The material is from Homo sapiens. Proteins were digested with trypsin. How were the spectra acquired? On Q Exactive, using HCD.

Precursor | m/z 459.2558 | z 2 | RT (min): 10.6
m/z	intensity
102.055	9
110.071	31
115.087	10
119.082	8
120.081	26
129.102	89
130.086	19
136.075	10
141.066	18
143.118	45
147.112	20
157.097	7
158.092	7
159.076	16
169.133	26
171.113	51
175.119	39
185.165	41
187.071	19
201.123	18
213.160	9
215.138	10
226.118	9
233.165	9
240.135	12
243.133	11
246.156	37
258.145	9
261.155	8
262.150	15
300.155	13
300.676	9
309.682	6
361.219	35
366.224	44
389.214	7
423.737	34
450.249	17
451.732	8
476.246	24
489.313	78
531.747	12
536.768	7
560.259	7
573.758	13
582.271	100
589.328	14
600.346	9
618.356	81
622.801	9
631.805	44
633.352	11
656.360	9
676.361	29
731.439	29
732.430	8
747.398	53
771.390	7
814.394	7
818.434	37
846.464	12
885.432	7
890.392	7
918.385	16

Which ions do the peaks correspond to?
{"618.356": "y5", "489.313": "y4", "747.398": "y6", "171.113": "b2", "143.118": "a2", "175.119": "y1", "361.219": "y3", "450.249": "p-H2O++", "262.150": "y2", "300.155": "b3", "600.346": "y5-H2O", "300.676": "y5-H2O++", "656.360": "b6", "102.055": "E immonium", "158.092": "y1-NH3", "309.682": "y5++"}

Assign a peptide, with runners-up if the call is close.
* GLEEKVSR	99%

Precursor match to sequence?
By calculation the m/z is 459.2562, which means an error of -0.8 ppm.

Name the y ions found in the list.
y1, y2, y3, y4, y5 and y6.